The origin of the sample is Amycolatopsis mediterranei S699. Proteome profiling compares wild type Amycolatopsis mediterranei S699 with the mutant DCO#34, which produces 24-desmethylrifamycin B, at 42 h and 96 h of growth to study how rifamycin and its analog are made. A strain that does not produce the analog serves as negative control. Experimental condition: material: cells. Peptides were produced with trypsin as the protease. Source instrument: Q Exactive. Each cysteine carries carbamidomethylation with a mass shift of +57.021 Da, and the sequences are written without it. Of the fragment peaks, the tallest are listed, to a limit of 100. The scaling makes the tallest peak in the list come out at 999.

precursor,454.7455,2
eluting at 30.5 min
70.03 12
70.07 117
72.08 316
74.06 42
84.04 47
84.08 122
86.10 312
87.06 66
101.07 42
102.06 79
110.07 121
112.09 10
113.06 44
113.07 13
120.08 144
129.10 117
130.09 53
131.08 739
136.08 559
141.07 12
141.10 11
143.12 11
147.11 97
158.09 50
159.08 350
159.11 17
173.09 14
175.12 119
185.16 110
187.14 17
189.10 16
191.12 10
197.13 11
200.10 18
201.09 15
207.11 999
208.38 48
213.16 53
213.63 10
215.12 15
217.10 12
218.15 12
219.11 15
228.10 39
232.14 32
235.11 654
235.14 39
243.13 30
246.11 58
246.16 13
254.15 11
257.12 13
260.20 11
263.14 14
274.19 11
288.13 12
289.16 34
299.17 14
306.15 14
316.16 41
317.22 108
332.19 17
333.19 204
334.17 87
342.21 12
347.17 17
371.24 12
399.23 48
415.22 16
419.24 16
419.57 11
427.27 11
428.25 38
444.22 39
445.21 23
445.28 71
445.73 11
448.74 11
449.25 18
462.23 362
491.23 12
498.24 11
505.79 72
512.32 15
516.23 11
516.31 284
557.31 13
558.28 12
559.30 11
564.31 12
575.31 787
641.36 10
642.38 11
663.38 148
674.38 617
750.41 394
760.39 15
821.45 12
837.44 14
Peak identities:
y1 147.11
y2 260.20
y3 317.22
y4 445.28
y5 516.31
y6 663.38
y6^2 332.19
y7 750.41
y8 821.45
b2 159.08
b3 246.11
y1-H2O 129.10
y1-NH3 130.09
y4-H2O 427.27
y4-NH3 428.25
b2-H2O 141.07
b3-H2O 228.10
a2 131.08
internal AQG 257.12
internal ASF-H2O 288.13
internal QGL 299.17
internal ASF 306.15
internal FAQ 347.17
immonium Q-NH3 84.04
immonium K-NH3 84.08
immonium L/I 86.10
immonium Q 101.07
immonium F 120.08
Matches:
1. SASFAQGLK (99%)
Mods: none; Elemental formula: C40H65N11O13; Explained intensity: 34%; Organism: Amycolatopsis mediterranei; Order taken from the database: none